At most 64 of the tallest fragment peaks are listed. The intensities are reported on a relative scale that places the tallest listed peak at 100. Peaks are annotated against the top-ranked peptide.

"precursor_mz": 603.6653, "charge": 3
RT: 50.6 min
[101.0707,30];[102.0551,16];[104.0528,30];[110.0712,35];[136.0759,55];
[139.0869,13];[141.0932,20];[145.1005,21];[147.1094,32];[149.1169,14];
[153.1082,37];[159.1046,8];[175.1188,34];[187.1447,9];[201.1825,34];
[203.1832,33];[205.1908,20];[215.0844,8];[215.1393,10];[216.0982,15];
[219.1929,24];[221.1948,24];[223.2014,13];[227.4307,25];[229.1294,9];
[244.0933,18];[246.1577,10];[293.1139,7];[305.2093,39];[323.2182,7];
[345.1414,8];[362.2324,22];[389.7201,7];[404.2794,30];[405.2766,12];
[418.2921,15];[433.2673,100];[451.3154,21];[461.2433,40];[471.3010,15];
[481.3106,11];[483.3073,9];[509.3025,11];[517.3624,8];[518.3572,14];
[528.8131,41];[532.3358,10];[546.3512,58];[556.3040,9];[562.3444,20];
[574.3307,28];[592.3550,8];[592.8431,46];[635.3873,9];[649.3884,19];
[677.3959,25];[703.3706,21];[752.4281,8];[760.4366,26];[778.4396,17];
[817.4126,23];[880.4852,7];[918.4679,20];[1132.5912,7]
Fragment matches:
433.2673 b1
546.3512 b2
461.2433 y4
305.2093 tag ion
175.1188 y1
101.0707 Q immonium
104.0528 M immonium
574.3307 y5
760.4366 b4-H2O
677.3959 b3
817.4126 y7
703.3706 y6
918.4679 y8
649.3884 a3
778.4396 b4
102.0551 E immonium
518.3572 a2
405.2766 a1
246.1577 y2
229.1294 y2-NH3
345.1414 internal TNE
1132.5912 y10
Suggested sequence: [iTRAQ8plex]-QLMTLTNELSQAR (prob. 0.99)
Mods: an iTRAQ 8-plex tag on the N-terminus
Theoretical neutral mass: 1807.9769 Da
Precursor mass error: -1.6 ppm
Intensity explained: 43%
Measured neutral mass: 1807.974 Da
Residues whose order the peaks leave open: S10-Q11

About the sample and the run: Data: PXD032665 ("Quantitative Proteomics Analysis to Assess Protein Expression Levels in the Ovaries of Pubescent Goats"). Sample species: Capra hircus. The sample: strain: Anhui white goat; material: ovary; itraq mix: prepubertal and pubertal ovaries. The protease used was trypsin. The experiment used Q Exactive HF as its mass spectrometer.